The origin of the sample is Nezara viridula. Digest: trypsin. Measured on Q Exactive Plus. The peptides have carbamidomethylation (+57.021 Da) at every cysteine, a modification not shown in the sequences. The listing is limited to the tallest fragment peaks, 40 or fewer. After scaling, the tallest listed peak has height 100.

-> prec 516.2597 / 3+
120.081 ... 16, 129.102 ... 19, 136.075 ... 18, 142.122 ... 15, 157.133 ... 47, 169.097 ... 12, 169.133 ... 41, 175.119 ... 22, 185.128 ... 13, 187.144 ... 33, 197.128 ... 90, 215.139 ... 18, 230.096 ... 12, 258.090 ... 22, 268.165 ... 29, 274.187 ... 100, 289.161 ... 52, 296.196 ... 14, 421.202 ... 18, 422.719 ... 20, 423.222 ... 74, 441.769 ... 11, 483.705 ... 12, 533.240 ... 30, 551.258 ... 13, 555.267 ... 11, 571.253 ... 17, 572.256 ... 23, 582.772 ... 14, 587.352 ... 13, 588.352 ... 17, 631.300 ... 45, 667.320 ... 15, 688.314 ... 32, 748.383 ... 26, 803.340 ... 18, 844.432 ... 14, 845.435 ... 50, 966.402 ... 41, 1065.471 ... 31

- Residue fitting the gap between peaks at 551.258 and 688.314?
  For a gap of 137.056, the match is histidine (H), with residue mass 137.059.

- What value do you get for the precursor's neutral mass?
  Taking the proton mass 1.00728 off the m/z and then multiplying by 3 gives 1545.757 Da.

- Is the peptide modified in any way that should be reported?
  Nope.

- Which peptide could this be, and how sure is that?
  1. LTAPVVYDHFDNR (confidence 0.99)

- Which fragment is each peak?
  120.081,immonium F
136.075,immonium Y
169.097,internal-AP
175.119,y(1)
187.144,a(2)
197.128,b(2)-H2O
215.139,b(2)
268.165,b(3)-H2O
289.161,y(2)
296.196,internal-PVV
421.202,y(10)^3+
483.705,y(7)^2+
533.240,y(8)^2+
551.258,y(4)
582.772,y(9)^2+
631.300,y(10)^2+
688.314,y(5)
803.340,y(6)
966.402,y(7)
1065.471,y(8)